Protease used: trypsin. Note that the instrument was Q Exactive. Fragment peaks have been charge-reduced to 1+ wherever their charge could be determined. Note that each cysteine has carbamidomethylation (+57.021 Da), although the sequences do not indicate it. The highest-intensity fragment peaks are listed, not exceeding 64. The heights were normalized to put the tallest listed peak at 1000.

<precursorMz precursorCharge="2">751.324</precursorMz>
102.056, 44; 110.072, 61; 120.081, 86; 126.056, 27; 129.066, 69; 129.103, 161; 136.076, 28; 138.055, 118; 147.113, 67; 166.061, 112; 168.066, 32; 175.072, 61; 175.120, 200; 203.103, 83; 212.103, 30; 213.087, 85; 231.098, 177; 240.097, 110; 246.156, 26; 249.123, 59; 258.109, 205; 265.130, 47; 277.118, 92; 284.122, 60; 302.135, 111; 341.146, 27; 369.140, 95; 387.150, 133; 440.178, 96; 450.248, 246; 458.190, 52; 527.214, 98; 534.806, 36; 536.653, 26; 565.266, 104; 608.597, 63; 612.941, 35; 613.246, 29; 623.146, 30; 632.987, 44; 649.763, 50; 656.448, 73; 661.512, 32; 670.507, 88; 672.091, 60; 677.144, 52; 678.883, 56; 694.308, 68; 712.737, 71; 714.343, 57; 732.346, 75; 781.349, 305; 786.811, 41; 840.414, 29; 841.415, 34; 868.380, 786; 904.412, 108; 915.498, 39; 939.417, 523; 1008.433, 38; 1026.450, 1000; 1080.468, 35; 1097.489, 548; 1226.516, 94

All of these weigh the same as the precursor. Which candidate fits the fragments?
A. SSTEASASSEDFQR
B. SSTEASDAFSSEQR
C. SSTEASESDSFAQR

Choice A, SSTEASASSEDFQR. Count of matched b and y ions: 10 for A, 6 for B and 6 for C.

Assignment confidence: very high
Interpreted peaks: 175.120 [y1 +R] | 450.248 [y3 +FQ] | 694.308 [y5 +ED] | 781.349 [y6 +S] | 868.380 [y7 +S] | 939.417 [y8 +A] | 1026.450 [y9 +S] | 1097.489 [y10 +A] | 1226.516 [y11 +E] | 175.072 [b2 +SS] | 1008.433 [y9-H2O] | 1080.468 [y10-NH3] | 258.109 [b3-H2O] | 387.150 [b4-H2O] | 458.190 [b5-H2O] | 203.103 [internal-TE-CO] | 213.087 [internal-TE-H2O] | 231.098 [internal-TE] | 284.122 [internal-TEA-H2O] | 302.135 [internal-TEA] | 102.056 [imm E] | 120.081 [imm F]